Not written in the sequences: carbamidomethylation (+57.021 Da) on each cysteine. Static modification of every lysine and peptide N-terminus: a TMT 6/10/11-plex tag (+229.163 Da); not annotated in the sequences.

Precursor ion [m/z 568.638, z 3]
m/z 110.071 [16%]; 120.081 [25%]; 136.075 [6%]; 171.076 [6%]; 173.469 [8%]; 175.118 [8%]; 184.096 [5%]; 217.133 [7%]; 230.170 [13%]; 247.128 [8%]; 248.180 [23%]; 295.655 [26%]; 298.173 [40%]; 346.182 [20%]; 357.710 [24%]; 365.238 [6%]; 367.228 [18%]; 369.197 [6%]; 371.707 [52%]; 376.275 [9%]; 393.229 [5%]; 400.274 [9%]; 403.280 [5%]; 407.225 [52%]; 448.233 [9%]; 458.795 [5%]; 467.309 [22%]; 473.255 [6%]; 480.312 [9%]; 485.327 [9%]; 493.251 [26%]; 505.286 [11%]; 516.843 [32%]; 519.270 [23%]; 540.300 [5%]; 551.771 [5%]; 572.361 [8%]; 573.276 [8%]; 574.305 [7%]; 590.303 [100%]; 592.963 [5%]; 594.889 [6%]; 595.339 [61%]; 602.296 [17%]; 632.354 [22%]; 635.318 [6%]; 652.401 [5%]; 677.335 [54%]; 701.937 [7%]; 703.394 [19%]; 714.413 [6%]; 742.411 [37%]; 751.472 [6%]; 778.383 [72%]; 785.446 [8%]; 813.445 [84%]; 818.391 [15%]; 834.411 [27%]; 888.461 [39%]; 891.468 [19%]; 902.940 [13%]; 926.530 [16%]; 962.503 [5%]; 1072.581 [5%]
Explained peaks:
175.118 → y1
346.182 → y4
493.251 → y5
247.128 → y5(2+)
590.303 → y6
295.655 → y6(2+)
677.335 → y7
778.383 → y8
891.468 → y9
962.503 → y10
367.228 → b1
480.312 → b2
595.339 → b3
298.173 → b3(2+)
742.411 → b4
371.707 → b4(2+)
813.445 → b5
407.225 → b5(2+)
926.530 → b6
573.276 → y6-NH3
505.286 → b7-H2O(2+)
714.413 → a4
785.446 → a5
110.071 → immonium H
120.081 → immonium F
230.170 → whole tag
Plausible peptides:
1. HIDFALTSPFGGGR - very strong, 99%
Chemical formula: C75[13C]4H119N20[15N]O21
Calculated monoisotopic mass: 1702.8994 Da
Intensity explained: 64%
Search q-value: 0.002
Measured neutral mass: 1702.892 Da
Order not fixed by the main ion series: none

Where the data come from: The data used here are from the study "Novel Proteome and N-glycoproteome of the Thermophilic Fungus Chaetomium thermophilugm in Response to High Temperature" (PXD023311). Source species: Thermochaetoides thermophila. The digesting enzyme was trypsin. Spectra from Q Exactive Plus, fragmentation method HCD.